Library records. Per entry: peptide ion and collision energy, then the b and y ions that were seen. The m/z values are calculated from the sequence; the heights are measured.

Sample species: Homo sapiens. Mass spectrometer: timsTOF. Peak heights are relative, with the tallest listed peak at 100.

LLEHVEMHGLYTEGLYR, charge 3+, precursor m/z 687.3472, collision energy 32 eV
493.277	29	b4
495.247	46	b8^2
508.288	43	y4
523.758	100	b9^2
580.300	99	b10^2
637.330	23	y5
661.832	30	b11^2
712.356	28	b12^2
738.378	38	y6
776.877	57	b13^2
852.428	12	b7
852.912	33	y14^2
901.441	25	y7
917.433	40	y15^2
989.487	39	b8
1046.509	26	b9
1071.547	50	y9

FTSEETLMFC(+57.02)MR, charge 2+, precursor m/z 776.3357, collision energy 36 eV
465.198	35	b4
466.190	81	y3
594.241	66	b5
613.258	53	y4
695.288	68	b6
744.299	86	y5
808.372	100	b7
857.383	50	y6
939.413	32	b8
958.431	42	y7
1087.473	53	y8
1216.516	53	y9
1303.548	20	y10

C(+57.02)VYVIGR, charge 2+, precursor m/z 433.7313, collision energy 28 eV
232.140	7	y2
260.106	7	b2
345.224	13	y3
423.170	6	b3
444.293	41	y4
522.238	4	b4
607.356	100	y5
635.322	6	b5
706.425	20	y6

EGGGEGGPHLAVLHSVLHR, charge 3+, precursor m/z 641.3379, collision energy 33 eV
312.178	47	y2
374.714	33	y6^2
425.262	43	y3
480.791	62	y8^2
487.178	40	b6
524.330	33	y4
544.200	66	b7
611.362	43	y5
641.381	64	y11^2
656.326	34	b14^2
689.907	89	y12^2
746.928	77	y14^2
748.421	88	y6
778.311	25	b9
839.960	27	y16^2
861.505	34	y7
868.471	60	y17^2
874.447	43	b18^2
896.982	100	y18^2
1031.611	31	y9
1061.501	41	b12
1144.695	28	y10